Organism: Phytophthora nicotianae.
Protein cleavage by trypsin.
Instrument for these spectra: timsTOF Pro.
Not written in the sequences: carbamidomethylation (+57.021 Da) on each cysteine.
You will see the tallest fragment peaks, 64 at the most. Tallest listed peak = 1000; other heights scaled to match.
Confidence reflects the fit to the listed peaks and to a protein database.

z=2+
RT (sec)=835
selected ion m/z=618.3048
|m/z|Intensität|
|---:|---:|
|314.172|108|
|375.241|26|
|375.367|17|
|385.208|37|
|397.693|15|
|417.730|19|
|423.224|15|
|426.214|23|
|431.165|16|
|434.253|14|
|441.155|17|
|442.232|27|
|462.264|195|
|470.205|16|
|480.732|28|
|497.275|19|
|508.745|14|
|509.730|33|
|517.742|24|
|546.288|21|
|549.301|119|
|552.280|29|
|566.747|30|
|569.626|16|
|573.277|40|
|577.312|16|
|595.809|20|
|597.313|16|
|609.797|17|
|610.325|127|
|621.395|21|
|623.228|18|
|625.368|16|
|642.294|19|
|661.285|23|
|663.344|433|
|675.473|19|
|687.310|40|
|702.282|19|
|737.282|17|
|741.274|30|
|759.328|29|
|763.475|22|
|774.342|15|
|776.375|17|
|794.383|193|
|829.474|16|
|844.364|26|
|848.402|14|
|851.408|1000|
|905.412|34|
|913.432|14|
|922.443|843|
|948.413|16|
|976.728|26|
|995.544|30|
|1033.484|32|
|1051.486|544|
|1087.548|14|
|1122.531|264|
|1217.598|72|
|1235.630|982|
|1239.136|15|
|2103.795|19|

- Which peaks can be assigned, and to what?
  y3 +LSR = 375.241; y4 +S = 462.264; y5 +S = 549.301; y6 +N = 663.344; y7 +M = 794.383; y7++ = 397.693; y8 +G = 851.408; y8++ = 426.214; y9 +A = 922.443; y10 +E = 1051.486; y11 +A = 1122.531; b3 +LAE = 314.172; b4 +A = 385.208; b5 +G = 442.232; b6 +M = 573.277; b7 +N = 687.310; b8 +S = 774.342; y7-H2O = 776.375; y9-NH3 = 905.412; y10-H2O = 1033.484; y10-NH3++ = 517.742; b9-NH3 = 844.364; prec-NH3++ = 609.797

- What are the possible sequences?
  LAEAGMNSSLSR
Confidence in the match: 0.99